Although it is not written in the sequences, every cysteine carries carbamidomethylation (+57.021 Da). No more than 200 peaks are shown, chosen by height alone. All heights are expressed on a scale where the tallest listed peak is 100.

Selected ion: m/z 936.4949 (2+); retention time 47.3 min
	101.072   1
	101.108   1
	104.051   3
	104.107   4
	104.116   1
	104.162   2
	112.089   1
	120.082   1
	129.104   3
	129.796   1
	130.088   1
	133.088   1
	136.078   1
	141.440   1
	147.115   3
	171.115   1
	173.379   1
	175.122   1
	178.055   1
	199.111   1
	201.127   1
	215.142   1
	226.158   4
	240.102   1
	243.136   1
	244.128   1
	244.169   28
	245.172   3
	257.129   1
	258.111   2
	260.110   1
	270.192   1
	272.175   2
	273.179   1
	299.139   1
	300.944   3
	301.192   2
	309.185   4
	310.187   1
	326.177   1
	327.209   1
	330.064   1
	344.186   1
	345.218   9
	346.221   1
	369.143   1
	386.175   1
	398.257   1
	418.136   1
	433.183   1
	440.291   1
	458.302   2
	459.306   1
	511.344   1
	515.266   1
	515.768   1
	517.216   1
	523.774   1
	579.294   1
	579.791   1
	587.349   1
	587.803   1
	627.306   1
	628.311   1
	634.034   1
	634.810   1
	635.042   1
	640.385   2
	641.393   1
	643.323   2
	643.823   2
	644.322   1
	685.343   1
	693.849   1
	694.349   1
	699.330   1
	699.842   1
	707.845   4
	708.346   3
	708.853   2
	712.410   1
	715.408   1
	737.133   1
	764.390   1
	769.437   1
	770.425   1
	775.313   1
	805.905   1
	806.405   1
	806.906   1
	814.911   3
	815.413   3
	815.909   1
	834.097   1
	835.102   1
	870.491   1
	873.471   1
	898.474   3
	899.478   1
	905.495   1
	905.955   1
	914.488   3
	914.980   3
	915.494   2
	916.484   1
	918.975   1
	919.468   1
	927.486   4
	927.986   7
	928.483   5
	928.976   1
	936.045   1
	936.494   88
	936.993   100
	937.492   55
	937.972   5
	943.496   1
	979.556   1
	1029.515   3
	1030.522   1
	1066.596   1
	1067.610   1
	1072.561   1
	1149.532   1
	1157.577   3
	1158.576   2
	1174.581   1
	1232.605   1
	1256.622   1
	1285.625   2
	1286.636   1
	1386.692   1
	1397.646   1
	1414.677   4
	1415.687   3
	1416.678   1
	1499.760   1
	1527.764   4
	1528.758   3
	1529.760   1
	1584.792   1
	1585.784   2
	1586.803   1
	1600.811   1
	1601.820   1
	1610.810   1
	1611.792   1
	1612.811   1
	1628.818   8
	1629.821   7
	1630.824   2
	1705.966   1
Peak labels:
mz,ion
147.115,y1 +K
244.169,y2 +P
345.218,y3 +T
458.302,y4 +I
587.349,y5 +E
715.408,y6 +Q
1232.605,y10
270.192,b2 +RL
398.257,b3 +Q
511.344,b4 +L
640.385,b5 +E
769.437,b6 +E
898.474,b7 +E
1029.515,b8 +M
515.266,b8 2+
1157.577,b9 +Q
579.294,b9 2+
1285.625,b10 +Q
643.323,b10 2+
1414.677,b11 +E
707.845,b11 2+
1527.764,b12 +I
764.390,b12 2+
1628.818,b13 +T
814.911,b13 2+
129.104,y1-H2O
130.088,y1-NH3
226.158,y2-H2O
327.209,y3-H2O
440.291,y4-H2O
1584.792,y13-H2O
1585.784,y13-NH3
634.810,b10-NH3 2+
1397.646,b11-NH3
699.330,b11-NH3 2+
1610.810,b13-H2O
1611.792,b13-NH3
805.905,b13-H2O 2+
806.405,b13-NH3 2+
1386.692,a11
1600.811,a13
927.486,p-H2O 2+
927.986,p-NH3 2+
936.494,p 2+
171.115,int(TP-CO)
199.111,int(TP)
215.142,int(IT)
240.102,int(QE-H2O)
243.136,int(LE)
257.129,int(QQ)
258.111,int(QE)
260.110,int(MQ)
326.177,int(EIT-H2O)
344.186,int(EIT)
386.175,int(QQE)
517.216,int(EMQQ)
101.072,imm. Q
101.108,imm. K
104.051,imm. M
112.089,imm. R-NH3
245.172,y2 13C
346.221,y3 13C
459.306,y4 13C
515.768,b8 2+ 13C
579.791,b9 2+ 13C
641.393,b5 13C
643.823,b10 2+ 13C
644.322,b10 2+ 13C2
708.346,b11 2+ 13C
708.853,b11 2+ 13C2
806.906,b13-NH3 2+ 13C
815.413,b13 2+ 13C
815.909,b13 2+ 13C2
899.478,b7 13C
928.483,p-NH3 2+ 13C
936.993,p 2+ 13C
937.492,p 2+ 13C2
1030.522,b8 13C
1158.576,b9 13C
1286.636,b10 13C
1415.687,b11 13C
1528.758,b12 13C
1529.760,b12 13C2
1601.820,a13 13C
1629.821,b13 13C
1630.824,b13 13C2
Candidate sequences:
1. RLQLEEEMQQEITPK 99%
Chemical formula: C79H134N22O28S | Calculated mass: 1870.9459 Da | Error: +15.7 ppm | Intensity explained: 88% | Bonds covered: 13 of 14 | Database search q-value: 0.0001 | Observed mass: 1870.975 Da | Stretches of unproven order: R1-L2

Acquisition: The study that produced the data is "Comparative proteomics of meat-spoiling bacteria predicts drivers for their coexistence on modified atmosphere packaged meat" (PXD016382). Conditions of this sample: material: bacterial cells; medium: meat simulation medium; time: exponential growth phase. The enzyme used for digestion was trypsin. MS2 spectra: HCD, acquired on Q Exactive HF-X.